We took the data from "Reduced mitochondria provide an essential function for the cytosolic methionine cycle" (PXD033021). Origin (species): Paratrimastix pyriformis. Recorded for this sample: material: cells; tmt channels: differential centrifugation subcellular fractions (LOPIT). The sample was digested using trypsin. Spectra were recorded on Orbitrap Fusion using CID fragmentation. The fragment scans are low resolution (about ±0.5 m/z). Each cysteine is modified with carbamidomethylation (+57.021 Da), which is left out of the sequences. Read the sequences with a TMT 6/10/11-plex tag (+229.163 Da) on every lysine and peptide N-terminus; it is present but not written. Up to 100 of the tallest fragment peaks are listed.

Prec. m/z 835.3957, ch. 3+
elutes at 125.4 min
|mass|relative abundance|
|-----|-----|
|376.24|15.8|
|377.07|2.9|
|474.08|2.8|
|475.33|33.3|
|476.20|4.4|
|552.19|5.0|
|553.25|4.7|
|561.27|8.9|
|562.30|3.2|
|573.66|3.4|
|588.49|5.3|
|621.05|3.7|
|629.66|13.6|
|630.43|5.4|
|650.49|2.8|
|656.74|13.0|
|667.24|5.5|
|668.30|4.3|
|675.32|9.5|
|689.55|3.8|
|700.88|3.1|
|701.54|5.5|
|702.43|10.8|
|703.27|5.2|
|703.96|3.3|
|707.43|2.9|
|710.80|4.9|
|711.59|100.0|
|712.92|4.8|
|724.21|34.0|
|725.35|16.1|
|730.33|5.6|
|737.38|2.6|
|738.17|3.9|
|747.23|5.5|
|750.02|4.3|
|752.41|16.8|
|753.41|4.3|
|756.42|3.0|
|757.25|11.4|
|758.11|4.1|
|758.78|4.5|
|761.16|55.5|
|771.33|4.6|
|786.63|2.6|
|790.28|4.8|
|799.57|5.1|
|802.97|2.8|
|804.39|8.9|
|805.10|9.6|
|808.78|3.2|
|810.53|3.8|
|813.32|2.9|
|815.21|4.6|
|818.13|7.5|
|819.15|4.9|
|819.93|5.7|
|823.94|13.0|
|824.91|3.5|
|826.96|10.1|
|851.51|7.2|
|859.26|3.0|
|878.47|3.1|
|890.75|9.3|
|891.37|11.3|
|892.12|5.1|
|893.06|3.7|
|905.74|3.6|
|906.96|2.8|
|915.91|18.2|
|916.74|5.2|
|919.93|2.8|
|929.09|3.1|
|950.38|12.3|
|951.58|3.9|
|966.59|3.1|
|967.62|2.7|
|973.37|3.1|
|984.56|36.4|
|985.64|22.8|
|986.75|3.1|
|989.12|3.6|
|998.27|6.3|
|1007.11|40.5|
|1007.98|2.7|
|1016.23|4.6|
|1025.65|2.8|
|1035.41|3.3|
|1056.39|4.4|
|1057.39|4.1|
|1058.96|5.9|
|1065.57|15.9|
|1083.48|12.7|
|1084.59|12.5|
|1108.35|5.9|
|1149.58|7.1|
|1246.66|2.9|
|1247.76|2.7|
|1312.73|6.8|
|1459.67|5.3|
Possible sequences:
* CGNPVTDGNNYVFLGDYVDR, probability 0.99
Modifications: only the fixed ones
Monoisotopic mass: 2503.1641 Da
Backbone bonds with an ion: 10 of 19
From protein: Serine/threonine-protein phosphatase (PAPYR_7373, A0ABQ8UFR1)
Residues: 552-571
Organism: Paratrimastix pyriformis
Order taken from the database: C1-N3, P4-V5, G8-N10, F13-L14, Y17-R20
Interpreted peaks: [(552.19, "y4"), (667.24, "y5"), (724.21, "y6"), (984.56, "y8"), (1083.48, "y9"), (1246.66, "y10"), (823.94, "y14++"), (561.27, "b3"), (757.25, "b5"), (973.37, "b7"), (629.66, "b10++"), (711.59, "b11++"), (761.16, "b12++"), (891.37, "b14++"), (1065.57, "y9-H2O"), (702.43, "b11-H2O++"), (562.30, "b3 13C"), (725.35, "y6 13C"), (758.11, "b5 13C"), (985.64, "y8 13C"), (1247.76, "y10 13C")]